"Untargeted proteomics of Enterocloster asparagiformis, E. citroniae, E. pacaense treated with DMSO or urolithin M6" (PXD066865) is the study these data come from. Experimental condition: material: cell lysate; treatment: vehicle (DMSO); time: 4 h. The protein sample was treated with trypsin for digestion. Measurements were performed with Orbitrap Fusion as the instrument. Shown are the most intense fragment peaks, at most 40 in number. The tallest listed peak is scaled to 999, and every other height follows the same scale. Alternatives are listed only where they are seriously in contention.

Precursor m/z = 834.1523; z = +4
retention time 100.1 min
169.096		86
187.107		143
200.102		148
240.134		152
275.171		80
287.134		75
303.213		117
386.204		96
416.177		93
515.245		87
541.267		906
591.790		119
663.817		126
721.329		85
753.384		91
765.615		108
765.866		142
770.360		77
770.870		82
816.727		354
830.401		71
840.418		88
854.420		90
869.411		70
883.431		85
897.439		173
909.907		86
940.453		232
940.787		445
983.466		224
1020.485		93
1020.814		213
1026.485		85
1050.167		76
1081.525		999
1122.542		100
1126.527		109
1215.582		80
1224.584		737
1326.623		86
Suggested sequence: VSAQEGNSLPVSAFKDYVDGSTPSGSSAYEKR
Reliability: 99%
Modified residues: none; Elemental formula: C143H221N39O53; Share of listed intensity explained: 82%; Bond coverage: 17 of 31; Source protein: Pyruvate synthase (nifJ, C0D1Y1); Location: 187-218; Observed mass: 3332.580 Da; Order not shown by the fragments: V1-S2, A3-Q4, G6-N7, P10-V11, S12-K15, D16-Y17, G20-S21, P23-S24, S27-E30, K31-R32
Fragment ions:
169.096		86 b2-H2O
187.107		143 b2
200.102		148 internal-AQ
240.134		152 b3-H2O
275.171		80 ?
287.134		75 internal-SAQ
303.213		117 y2
386.204		96 b4
416.177		93 internal-SAQE
515.245		87 b5
541.267		906 y10²⁺
591.790		119 y11²⁺
663.817		126 y13²⁺
721.329		85 y14²⁺
753.384		91 y6
765.615		108 ?
765.866		142 ?
770.360		77 ?
770.870		82 y15²⁺
816.727		354 y23³⁺
830.401		71 ?
840.418		88 y7
854.420		90 y24³⁺
869.411		70 ?
883.431		85 y25³⁺
897.439		173 y8
909.907		86 y17²⁺
940.453		232 y27³⁺
940.787		445 y27³⁺ M+1
983.466		224 ?
1020.485		93 ?
1020.814		213 ?
1026.485		85 ?
1050.167		76 ?
1081.525		999 y10
1122.542		100 ?
1126.527		109 y21²⁺
1215.582		80 y23-H2O²⁺
1224.584		737 y23²⁺
1326.623		86 y13